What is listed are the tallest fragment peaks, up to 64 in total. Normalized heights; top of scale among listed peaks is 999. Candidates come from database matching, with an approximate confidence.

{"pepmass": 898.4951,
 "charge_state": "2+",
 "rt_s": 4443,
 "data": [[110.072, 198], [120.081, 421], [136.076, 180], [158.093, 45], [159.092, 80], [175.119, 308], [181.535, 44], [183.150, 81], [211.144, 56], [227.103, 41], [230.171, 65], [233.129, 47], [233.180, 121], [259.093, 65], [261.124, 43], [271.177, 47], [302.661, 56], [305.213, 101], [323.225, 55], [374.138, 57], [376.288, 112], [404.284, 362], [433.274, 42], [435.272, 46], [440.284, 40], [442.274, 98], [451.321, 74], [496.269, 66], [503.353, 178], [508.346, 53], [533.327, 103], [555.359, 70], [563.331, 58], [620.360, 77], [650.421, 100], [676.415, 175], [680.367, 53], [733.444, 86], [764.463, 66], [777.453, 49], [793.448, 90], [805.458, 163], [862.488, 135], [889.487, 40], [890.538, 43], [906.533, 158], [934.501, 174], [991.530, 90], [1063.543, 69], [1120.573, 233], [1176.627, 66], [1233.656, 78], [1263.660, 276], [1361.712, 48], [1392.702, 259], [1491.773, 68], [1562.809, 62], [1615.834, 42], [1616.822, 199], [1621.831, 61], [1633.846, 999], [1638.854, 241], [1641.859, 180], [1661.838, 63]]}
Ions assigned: 175.119 = y1+, 435.272 = y3+, 563.331 = y4+, 676.415 = y5+, 805.458 = y6+, 934.501 = y7+, 1063.543 = y8+, 1176.627 = y9+, 1263.660 = y10+, 1392.702 = y11+, 404.284 = b1+, 533.327 = b2+, 620.360 = b3+, 733.444 = b4+, 862.488 = b5+, 991.530 = b6+, 1120.573 = b7+, 1233.656 = b8+, 1361.712 = b9+, 158.093 = y1-NH3+, 271.177 = y2-NH3+, 376.288 = a1+, 889.487 = precursor-H2O++, 259.093 = internal EE, 120.081 = F immonium, 305.213 = intact tag
Candidates, best first: {"[TMTpro]-VESLEEEIQFLR": "99%"}
Chemical formula: C74[13C]7H131N17[15N]2O26 | Theoretical neutral mass: 1794.9688 Da | Precursor mass error: +3.8 ppm | Bond coverage: 10 of 11 | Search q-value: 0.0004 | Protein match: Glial fibrillary acidic protein (Gfap, P03995) | Location: 187-198

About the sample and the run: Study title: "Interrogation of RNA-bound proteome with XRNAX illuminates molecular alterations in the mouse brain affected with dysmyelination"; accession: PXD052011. Organism of origin: Mus musculus. Recorded for this sample: material: whole brain. The protease here was trypsin. Acquisition details: instrument Q Exactive HF-X, fragmentation HCD.